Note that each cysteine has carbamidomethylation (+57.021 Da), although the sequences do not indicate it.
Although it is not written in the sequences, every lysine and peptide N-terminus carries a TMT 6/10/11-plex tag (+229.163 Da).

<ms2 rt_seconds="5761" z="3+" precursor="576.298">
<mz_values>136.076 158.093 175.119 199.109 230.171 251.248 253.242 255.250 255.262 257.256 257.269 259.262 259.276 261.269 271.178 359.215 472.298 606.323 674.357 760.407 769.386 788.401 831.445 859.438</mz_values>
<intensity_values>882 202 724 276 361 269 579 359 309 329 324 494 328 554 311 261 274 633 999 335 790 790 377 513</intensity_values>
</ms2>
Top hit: EISDNAVYSSGSIR
Reliability: 99%
Lower-ranked matches: none close
Modified residues: only the fixed ones | Molecular formula: C70[13C]4H120N19[15N]O27 | Monoisotopic mass: 1725.8736 Da | Intensity explained: 66% | Precursor neutral mass: 1725.872 Da
Fragment matches:
b4	674.357
imm Y	136.076
y7	769.386
b5	788.401
y1	175.119
y6	606.323
b6	859.438
a6	831.445
cleaved tag	230.171
a5	760.407
y2-17	271.178
b2	472.298
b1	359.215
y1-17	158.093

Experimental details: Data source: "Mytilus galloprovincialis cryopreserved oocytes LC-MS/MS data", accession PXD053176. The origin of the sample is Mytilus galloprovincialis. The study tests how two cryoprotectants, dimethyl sulfoxide and ethylene glycol, affect Mediterranean mussel oocytes, either alone with flash freezing or followed by monitored slow freezing, against seawater controls. Oocytes from four females were split into five treatments. The 20 samples were TMT-labelled and pooled, so each run holds a mix of conditions. Experimental condition: material: oocytes; multiplexed conditions: seawater control, DMSO 1.5 M, ethylene glycol 1.5 M, each cryoprotectant with flash freezing or monitored slow freezing; fraction: 2. Protein cleavage by trypsin. These spectra were measured on LTQ Orbitrap Elite.